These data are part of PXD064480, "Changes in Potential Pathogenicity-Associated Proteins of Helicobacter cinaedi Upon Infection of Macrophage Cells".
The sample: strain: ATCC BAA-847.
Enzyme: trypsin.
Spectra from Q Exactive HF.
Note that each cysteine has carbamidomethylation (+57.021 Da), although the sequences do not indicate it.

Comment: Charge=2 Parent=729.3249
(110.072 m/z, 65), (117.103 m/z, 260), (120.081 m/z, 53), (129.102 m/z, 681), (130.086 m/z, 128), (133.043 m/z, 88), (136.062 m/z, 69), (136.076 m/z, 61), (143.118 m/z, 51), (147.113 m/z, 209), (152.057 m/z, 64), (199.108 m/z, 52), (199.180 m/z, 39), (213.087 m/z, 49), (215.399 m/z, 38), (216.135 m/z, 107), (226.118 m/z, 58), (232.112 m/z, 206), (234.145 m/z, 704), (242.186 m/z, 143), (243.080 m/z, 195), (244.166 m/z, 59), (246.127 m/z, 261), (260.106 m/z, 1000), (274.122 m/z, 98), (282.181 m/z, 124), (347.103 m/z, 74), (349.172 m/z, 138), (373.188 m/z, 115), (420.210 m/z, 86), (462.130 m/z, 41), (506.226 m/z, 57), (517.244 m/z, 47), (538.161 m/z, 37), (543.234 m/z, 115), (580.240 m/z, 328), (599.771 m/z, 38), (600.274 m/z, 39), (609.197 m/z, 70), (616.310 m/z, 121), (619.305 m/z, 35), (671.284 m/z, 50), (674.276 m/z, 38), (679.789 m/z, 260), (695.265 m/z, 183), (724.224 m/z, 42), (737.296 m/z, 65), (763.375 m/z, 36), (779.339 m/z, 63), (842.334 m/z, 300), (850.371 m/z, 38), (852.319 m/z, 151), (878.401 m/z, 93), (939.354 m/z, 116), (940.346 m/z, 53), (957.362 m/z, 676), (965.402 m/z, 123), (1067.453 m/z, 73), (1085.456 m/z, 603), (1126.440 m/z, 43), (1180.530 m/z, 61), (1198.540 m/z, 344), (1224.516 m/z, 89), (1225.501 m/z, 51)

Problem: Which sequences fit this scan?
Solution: VCIKDFDCADSK
Assignment confidence: 99%

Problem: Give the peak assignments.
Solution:
immonium F: 120.081
y1-H2O: 129.102
y1-NH3: 130.086
immonium C(cam): 133.043
y1: 147.113
y2-H2O: 216.135
a2: 232.112
y2: 234.145
int IK: 242.186
int CI-CO: 246.127
b2: 260.106
int CI: 274.122
int DCA: 347.103
y3: 349.172
b3: 373.188
y4: 420.210
int DCAD: 462.130
int KDFD: 506.226
int CIKD: 517.244
int DFDC: 538.161
y9++: 543.234
y5: 580.240
y10++: 599.771
y10++ isotope: 600.274
b5: 616.310
y11-NH3++: 671.284
y11++: 679.789
y6: 695.265
b6: 763.375
y7: 842.334
b7: 878.401
y8-H2O: 939.354
y8: 957.362
y9-H2O: 1067.453
y9: 1085.456
y10-H2O: 1180.530
y10: 1198.540